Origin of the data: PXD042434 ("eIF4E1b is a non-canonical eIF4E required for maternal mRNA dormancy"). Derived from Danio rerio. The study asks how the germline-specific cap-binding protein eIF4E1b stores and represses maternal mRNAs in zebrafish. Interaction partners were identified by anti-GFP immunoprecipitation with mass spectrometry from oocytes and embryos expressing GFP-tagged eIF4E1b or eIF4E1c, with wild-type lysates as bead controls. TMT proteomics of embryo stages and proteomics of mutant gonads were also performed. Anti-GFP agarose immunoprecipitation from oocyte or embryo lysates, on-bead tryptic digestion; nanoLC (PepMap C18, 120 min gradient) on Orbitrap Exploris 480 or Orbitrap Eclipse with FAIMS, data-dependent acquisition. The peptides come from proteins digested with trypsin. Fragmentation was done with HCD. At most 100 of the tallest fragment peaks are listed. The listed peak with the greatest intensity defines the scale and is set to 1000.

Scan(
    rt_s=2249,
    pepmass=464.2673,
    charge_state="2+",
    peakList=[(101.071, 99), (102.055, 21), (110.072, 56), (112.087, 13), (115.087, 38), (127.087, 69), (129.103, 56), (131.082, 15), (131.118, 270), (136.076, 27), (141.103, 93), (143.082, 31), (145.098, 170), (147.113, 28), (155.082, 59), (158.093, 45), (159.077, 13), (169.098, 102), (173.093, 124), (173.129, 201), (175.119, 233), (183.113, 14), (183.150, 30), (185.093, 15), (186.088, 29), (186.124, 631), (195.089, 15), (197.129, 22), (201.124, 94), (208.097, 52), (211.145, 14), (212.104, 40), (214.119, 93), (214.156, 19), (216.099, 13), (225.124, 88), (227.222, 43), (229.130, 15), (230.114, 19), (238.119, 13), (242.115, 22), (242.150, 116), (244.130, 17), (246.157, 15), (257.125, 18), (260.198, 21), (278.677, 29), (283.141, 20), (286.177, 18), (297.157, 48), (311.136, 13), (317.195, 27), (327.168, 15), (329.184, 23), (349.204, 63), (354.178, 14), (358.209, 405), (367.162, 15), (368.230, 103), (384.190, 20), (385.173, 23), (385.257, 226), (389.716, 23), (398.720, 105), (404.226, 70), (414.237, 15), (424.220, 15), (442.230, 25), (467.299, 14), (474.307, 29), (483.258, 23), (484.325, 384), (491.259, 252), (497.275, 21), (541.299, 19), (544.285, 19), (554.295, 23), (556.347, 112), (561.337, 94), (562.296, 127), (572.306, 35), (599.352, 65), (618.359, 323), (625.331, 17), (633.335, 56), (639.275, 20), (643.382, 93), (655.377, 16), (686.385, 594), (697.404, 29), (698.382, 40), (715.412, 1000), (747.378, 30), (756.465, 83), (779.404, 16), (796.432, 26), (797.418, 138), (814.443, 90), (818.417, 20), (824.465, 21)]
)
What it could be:
  LQSDVPLR (confident)
PTMs: none; Backbone bonds with an ion: 6 of 7; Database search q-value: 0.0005; Taxon: Danio rerio
Peak identities: Imm-Q (101.071) | Imm-R-17 (112.087) | y1-17 (158.093) | y1 (175.119) | a2 (214.156) | b2-17 (225.124) | b2 (242.150) | b3 (329.184) | y3-17 (368.230) | y3 (385.257) | y7-18^2 (398.720) | y4-17 (467.299) | y4 (484.325) | y5 (599.352) | y6 (686.385) | y7-18 (796.432) | y7-17 (797.418) | y7 (814.443)